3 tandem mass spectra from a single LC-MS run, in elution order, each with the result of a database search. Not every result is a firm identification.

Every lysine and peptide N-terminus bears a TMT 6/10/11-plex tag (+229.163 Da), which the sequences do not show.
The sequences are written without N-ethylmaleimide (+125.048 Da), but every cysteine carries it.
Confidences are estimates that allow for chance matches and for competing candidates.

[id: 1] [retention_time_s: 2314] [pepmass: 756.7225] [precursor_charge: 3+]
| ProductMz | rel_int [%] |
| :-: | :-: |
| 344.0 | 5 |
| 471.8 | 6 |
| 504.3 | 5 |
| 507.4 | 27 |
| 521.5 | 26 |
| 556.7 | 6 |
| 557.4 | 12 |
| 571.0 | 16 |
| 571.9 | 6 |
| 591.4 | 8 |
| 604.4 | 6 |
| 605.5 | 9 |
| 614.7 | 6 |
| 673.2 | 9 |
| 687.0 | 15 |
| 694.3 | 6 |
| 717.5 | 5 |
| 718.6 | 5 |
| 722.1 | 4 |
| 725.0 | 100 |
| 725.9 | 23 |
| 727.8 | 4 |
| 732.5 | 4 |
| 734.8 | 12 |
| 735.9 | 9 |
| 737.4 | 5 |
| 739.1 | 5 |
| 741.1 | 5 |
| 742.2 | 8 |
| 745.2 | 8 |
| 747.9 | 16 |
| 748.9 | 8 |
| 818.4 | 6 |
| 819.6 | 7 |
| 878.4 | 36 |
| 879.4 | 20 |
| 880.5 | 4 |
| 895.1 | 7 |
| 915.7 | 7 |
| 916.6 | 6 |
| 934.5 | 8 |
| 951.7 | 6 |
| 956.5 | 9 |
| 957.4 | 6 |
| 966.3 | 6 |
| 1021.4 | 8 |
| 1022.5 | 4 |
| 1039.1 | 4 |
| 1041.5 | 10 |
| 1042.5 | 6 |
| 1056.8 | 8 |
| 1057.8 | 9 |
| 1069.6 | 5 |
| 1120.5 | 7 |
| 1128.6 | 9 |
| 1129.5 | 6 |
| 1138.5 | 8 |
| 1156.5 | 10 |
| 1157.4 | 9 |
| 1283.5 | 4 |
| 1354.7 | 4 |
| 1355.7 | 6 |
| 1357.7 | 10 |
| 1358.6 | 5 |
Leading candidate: unidentified
Precursor neutral mass: 2267.146 Da

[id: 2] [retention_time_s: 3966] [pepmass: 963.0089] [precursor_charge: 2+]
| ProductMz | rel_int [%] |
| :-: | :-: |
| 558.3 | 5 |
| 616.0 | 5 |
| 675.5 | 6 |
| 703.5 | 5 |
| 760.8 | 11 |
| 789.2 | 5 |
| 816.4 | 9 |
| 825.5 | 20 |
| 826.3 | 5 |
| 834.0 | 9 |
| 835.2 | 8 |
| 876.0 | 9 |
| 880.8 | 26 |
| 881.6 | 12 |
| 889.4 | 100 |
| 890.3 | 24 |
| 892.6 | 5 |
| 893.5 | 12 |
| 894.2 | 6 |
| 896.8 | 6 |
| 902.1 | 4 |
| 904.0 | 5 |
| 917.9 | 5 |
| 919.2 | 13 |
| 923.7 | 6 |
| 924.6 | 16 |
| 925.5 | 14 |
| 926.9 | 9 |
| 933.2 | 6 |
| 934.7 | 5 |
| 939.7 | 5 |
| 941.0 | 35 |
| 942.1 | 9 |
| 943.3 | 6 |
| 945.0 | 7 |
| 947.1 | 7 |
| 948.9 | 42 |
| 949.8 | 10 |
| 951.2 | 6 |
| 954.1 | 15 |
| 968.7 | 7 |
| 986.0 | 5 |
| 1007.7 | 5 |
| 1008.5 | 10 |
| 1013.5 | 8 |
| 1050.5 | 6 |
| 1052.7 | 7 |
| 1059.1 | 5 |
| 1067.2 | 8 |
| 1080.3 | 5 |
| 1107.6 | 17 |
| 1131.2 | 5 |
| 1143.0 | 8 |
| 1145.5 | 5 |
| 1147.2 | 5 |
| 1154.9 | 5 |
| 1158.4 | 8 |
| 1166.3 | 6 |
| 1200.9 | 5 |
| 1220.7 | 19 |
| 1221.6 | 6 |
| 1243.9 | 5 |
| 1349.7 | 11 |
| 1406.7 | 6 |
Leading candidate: no peptide assigned
Precursor neutral mass: 1924.003 Da

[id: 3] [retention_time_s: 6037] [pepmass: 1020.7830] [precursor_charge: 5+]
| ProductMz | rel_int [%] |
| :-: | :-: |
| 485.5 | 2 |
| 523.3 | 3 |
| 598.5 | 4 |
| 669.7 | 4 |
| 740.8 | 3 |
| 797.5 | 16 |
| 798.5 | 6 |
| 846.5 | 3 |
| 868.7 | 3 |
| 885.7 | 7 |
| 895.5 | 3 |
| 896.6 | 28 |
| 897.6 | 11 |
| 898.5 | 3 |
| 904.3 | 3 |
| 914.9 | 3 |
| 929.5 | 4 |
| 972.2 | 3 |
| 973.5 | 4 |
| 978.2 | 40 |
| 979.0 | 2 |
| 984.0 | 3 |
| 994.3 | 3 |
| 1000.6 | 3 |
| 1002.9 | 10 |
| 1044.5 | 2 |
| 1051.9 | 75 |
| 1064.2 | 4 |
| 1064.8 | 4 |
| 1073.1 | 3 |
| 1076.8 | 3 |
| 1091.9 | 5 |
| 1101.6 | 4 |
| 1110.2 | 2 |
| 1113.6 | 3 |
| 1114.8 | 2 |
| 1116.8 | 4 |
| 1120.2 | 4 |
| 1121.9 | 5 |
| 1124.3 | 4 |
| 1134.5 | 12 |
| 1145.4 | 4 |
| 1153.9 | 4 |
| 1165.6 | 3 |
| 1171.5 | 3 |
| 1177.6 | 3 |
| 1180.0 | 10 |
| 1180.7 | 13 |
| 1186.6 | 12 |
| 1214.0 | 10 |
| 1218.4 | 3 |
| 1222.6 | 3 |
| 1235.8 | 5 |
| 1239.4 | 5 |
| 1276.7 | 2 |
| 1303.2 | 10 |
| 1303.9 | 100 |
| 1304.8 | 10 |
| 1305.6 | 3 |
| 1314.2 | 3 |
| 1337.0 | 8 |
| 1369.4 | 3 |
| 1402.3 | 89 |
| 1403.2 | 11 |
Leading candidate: unassigned
Precursor neutral mass: 5098.879 Da

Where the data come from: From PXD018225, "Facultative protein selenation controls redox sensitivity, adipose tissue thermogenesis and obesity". The sample was taken from Mus musculus. Digested with trypsin. Spectra from LTQ Orbitrap Velos, fragmentation method CID. Fragments were measured at unit resolution, so match them within 0.5 m/z.